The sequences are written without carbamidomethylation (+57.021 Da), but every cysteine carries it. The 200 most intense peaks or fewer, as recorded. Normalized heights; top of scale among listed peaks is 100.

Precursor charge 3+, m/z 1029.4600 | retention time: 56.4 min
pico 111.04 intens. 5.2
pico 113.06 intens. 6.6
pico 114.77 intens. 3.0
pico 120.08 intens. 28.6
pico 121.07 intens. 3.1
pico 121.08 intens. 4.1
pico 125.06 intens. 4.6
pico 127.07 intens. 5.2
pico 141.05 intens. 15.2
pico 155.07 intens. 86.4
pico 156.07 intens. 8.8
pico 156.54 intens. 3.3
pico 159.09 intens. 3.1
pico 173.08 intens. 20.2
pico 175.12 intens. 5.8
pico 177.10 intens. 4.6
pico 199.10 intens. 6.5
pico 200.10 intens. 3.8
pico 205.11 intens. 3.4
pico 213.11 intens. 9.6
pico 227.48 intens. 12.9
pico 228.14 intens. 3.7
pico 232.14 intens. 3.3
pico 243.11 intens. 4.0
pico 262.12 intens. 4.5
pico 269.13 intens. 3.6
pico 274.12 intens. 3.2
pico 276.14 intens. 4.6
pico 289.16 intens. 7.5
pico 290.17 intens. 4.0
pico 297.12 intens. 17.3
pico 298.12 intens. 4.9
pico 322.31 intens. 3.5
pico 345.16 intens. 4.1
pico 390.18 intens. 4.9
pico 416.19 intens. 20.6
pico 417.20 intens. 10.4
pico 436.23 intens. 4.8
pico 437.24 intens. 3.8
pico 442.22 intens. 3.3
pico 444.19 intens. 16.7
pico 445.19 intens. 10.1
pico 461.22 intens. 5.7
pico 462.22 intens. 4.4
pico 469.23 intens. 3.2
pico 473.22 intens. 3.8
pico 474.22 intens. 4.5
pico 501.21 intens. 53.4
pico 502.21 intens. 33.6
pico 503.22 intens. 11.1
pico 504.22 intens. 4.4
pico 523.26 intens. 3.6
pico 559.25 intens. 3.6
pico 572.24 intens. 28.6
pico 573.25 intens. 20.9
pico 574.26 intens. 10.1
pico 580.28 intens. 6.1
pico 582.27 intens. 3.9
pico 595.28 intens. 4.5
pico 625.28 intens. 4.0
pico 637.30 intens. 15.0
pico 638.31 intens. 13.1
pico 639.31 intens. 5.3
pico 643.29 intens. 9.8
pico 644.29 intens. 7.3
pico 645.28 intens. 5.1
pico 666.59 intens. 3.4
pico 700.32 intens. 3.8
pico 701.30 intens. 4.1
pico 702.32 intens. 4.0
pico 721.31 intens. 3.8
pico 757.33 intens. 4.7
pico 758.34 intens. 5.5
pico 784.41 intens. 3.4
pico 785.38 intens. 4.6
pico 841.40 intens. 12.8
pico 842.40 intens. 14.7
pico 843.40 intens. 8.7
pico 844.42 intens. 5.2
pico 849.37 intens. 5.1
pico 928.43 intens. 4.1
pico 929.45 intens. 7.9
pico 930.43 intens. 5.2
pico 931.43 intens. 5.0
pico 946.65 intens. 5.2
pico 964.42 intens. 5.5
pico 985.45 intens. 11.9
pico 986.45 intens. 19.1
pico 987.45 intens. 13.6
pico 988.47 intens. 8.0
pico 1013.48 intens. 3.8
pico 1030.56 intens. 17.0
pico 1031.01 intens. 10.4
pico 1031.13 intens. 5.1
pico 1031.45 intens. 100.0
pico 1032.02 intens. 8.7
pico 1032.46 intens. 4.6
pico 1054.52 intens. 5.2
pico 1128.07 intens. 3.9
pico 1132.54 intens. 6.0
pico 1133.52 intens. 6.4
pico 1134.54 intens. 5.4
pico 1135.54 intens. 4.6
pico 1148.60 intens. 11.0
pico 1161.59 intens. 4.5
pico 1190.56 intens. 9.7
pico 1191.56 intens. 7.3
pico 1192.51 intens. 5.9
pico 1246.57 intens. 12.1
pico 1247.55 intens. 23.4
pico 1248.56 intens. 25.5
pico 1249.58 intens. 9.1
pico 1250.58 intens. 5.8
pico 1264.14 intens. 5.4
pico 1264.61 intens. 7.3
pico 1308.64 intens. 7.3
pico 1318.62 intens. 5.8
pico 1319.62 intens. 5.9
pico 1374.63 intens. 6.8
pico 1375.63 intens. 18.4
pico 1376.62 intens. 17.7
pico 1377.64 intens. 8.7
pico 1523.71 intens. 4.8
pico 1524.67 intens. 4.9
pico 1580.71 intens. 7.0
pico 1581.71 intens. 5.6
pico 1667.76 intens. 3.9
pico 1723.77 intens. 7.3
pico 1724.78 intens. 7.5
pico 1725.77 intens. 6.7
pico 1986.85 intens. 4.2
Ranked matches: {"[Gln->pyro-Glu]-QGAGFGAAGGFGAAGGFGSGFGAGGFGSGFGGSFGGR": "99%"}
Monoisotopic mass: 3085.3492 Da; Share of listed intensity explained: 34%; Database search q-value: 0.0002; Source protein: KRT4 protein (KRT4, A4IFP2); Protein positions: 70-106; Precursor neutral mass: 3085.358 Da; Order not fixed by the main ion series: Q1-G4, F11-F21, G22-A23, G25-F26, G29-F30
Fragment matches: 175.12 -> y1, 232.14 -> y2, 289.16 -> y3, 436.23 -> y4, 523.26 -> y5, 580.28 -> y6, 637.30 -> y7, 841.40 -> y9, 928.43 -> y10, 985.45 -> y11, 595.28 -> y13++, 1246.57 -> y14, 1374.63 -> y16, 297.12 -> b4, 444.19 -> b5, 501.21 -> b6, 572.24 -> b7, 643.29 -> b8, 700.32 -> b9, 757.33 -> b10, 625.28 -> b8-H2O, 416.19 -> a5, 200.10 -> internal GAA, 243.11 -> internal GAGG, 262.12 -> internal GFG, 276.14 -> internal AGF, 120.08 -> immonium F, 121.08 -> immonium F iso1, 298.12 -> b4 iso1, 417.20 -> a5 iso1, 445.19 -> b5 iso1, 502.21 -> b6 iso1, 503.22 -> b6 iso2, 504.22 -> b6 iso3, 573.25 -> b7 iso1, 574.26 -> b7 iso2, 644.29 -> b8 iso1

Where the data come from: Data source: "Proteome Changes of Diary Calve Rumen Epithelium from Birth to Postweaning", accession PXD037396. The sample is from Bos taurus. Sample details: strain: Holstein; material: rumen epithelium. Proteolysis: trypsin. Fragmentation by HCD; spectra measured on Q Exactive HF.